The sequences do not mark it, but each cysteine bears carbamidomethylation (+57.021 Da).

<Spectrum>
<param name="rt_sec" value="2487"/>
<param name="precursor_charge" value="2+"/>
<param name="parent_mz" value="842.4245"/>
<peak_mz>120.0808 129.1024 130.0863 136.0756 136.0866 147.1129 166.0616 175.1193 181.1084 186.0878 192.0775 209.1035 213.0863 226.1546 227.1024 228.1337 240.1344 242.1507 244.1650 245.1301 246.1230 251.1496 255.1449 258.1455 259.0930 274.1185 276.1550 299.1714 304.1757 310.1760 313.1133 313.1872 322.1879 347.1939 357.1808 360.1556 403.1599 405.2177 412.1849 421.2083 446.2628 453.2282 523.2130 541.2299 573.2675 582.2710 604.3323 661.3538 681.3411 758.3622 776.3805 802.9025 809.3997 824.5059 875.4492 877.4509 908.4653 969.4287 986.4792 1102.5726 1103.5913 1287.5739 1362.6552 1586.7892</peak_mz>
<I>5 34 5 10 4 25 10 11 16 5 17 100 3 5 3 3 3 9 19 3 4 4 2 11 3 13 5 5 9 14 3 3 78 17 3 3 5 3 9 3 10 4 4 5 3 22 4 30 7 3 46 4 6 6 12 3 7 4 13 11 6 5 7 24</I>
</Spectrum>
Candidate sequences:
1) AHLMEVQVN[+0.9840]GGTVAEK, very high
Modified residues: deamidation on N9 | Elemental formula: C71H118N20O25S | Calculated mass: 1682.8298 Da | Backbone bonds with an ion: 13 of 15 | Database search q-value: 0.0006 | Residues whose order the peaks leave open: A1-H2, G11-T12
Assignments: 129.1024 (y1-H2O); 130.0863 (y1-NH3); 147.1129 (y1); 181.1084 (a2); 209.1035 (b2); 228.1337 (internal VQ); 245.1301 (internal LM); 251.1496 (internal HL); 258.1455 (y2-H2O); 276.1550 (y2); 304.1757 (b3-H2O); 322.1879 (b3); 347.1939 (y3); 446.2628 (y4); 453.2282 (b4); 582.2710 (b5); 604.3323 (y6); 661.3538 (y7); 681.3411 (b6); 758.3622 (y8-H2O); 776.3805 (y8); 809.3997 (b7); 875.4492 (y9); 908.4653 (b8); 986.4792 (y10-NH3); 1102.5726 (y11); 1362.6552 (y13)

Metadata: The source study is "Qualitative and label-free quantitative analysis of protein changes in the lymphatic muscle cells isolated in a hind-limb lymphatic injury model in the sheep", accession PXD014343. The biological material was derived from Ovis aries. The protein sample was treated with trypsin for digestion. MS instrument: Q Exactive.